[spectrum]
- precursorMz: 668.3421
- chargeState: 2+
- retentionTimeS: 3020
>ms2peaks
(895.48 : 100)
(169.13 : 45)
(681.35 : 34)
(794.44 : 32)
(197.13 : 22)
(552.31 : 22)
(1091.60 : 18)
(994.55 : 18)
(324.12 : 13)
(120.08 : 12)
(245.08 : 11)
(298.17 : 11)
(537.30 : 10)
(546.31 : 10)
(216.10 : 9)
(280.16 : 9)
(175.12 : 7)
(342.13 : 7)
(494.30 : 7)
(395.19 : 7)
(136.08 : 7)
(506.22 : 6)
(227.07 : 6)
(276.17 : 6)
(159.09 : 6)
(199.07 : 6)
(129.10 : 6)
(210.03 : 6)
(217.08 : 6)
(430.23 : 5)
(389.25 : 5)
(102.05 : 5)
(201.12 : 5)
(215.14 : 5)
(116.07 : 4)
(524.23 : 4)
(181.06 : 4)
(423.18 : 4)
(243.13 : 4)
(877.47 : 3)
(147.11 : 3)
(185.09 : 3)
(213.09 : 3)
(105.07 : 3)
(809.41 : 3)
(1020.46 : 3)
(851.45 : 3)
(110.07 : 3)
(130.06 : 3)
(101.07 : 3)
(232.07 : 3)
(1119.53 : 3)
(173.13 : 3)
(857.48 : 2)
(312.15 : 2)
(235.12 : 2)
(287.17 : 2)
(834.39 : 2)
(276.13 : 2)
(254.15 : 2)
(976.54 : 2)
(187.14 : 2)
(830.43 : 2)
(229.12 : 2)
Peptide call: EDPVTLEYITR
Confidence: 0.99
Modifications: none; Molecular formula: C59H94N14O21; Matched intensity: 78%; Bond coverage: 9 of 10; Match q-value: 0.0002; Peptide ends: one end was not made by the enzyme; Order not fixed by the main ion series: E1-D2
Peak annotations: 895.48 [y7] | 169.13 [internal-PV-CO] | 681.35 [y5] | 794.44 [y6] | 197.13 [internal-PV] | 552.31 [y4] | 1091.60 [y9] | 994.55 [y8] | 324.12 [b3-H2O] | 245.08 [b2] | 298.17 [internal-PVT] | 537.30 [y9-H2O(2+)] | 546.31 [y9(2+)] | 280.16 [internal-PVT-H2O] | 175.12 [y1] | 342.13 [b3] | 136.08 [Imm-Y] | 227.07 [b2-H2O] | 276.17 [y2] | 217.08 [a2] | 389.25 [y3] | 102.05 [a1] | 201.12 [internal-VT] | 215.14 [internal-TL] | 524.23 [b5-H2O] | 423.18 [b4-H2O] | 243.13 [internal-LE] | 877.47 [y7-H2O] | 185.09 [internal-DP-CO] | 213.09 [internal-DP] | 173.13 [internal-VT-CO] | 312.15 [internal-DPV] | 976.54 [y8-H2O] | 187.14 [internal-TL-CO]

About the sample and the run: organism=Actinia fragacea. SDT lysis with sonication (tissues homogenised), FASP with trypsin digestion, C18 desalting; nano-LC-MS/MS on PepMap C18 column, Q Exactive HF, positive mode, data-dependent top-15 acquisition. Sample conditions: extract: SDT buffer protein extract, trypsin digest. The protease used was trypsin. MS instrument: Q Exactive HF | fragmentation: HCD.